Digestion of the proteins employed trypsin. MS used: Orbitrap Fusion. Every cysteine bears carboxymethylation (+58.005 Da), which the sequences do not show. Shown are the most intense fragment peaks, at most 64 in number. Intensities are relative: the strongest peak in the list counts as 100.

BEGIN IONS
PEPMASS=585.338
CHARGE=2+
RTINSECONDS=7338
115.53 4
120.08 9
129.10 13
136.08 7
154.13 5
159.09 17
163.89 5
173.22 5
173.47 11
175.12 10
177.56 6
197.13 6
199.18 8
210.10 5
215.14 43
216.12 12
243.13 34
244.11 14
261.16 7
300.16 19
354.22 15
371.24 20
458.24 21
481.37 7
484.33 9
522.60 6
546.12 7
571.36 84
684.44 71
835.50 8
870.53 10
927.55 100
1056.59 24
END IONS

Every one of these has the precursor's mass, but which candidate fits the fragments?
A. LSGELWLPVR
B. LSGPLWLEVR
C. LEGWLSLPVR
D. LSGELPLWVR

Pick C, LEGWLSLPVR. Looking at matched b and y ions, we get 4 for A, 2 for B, 10 for C and 2 for D.

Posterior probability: 0.99
Peak labels: 175.12 (y1+); 371.24 (y3+); 484.33 (y4+); 571.36 (y5+); 684.44 (y6+); 870.53 (y7+); 927.55 (y8+); 1056.59 (y9+); 243.13 (b2+); 300.16 (b3+); 354.22 (y3-NH3+); 215.14 (a2+); 197.13 (int PV); 216.12 (int GW-CO); 244.11 (int GW); 159.09 (W immonium)